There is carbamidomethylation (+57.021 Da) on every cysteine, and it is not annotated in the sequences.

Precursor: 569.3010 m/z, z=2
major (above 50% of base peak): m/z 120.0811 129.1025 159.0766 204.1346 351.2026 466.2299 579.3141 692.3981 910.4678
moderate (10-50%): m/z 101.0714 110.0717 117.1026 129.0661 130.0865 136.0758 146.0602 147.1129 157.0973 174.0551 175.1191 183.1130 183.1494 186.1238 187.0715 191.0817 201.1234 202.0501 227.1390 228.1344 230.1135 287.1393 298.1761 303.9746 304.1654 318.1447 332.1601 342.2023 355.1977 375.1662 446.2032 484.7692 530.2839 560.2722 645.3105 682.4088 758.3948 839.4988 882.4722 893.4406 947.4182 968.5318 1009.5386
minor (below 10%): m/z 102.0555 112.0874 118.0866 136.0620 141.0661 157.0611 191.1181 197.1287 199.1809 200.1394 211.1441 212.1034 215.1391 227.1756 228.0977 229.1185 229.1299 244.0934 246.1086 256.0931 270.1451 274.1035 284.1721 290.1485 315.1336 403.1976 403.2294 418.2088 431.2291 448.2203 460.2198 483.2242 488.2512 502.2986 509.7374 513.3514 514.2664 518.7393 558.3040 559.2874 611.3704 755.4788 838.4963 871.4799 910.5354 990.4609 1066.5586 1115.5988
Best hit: AGVW(+31.99)LIDFGK - 90%
Elemental formula: C54H80N12O15
Precursor mass error: +0.7 ppm
Explained intensity: 56%
Cleavages seen: 9 of 9
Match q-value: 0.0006
Source protein: Inositol-trisphosphate 3-kinase A (Itpka, Q8R071)
Measured neutral mass: 1136.587 Da
Identified fragments: y1 = 147.1129 | y2 = 204.1346 | y3 = 351.2026 | y4 = 466.2299 | y5 = 579.3141 | y6 = 692.3981 | y7 = 910.4678 | y8 = 1009.5386 | y9 = 1066.5586 | b2 = 129.0661 | b3 = 228.1344 | b4 = 446.2032 | b5 = 559.2874 | y1-H2O = 129.1025 | y1-NH3 = 130.0865 | y2-H2O = 186.1238 | y4-H2O = 448.2203 | y7-NH3 = 893.4406 | a2 = 101.0714 | a3 = 200.1394 | a4 = 418.2088 | internal GV = 157.0973 | internal LI-CO = 199.1809 | internal ID-CO = 201.1234 | internal LI = 227.1756 | internal ID = 229.1185 | internal VW(+31.99)-CO = 290.1485 | internal W(+31.99)L-CO = 304.1654 | internal VW(+31.99) = 318.1447 | internal W(+31.99)L = 332.1601 | internal LID = 342.2023 | internal GVW(+31.99) = 375.1662 | internal VW(+31.99)L = 431.2291 | internal GVW(+31.99)L = 488.2512 | internal W(+31.99)LID = 560.2722 | Imm-F = 120.0811

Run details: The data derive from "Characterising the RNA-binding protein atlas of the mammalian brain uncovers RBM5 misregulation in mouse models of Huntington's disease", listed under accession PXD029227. Sample source (organism): Mus musculus. The sample: material: brain hemisphere dissociated cells; genotype: wild type (R6/2 littermate); treatment: not cross-linked; extract: oligo(dT) pull-down of RNA-bound peptides; method: Q Exactive HF, C18 nanoLC, DDA. Digestion: trypsin. Ion dissociation was performed by HCD.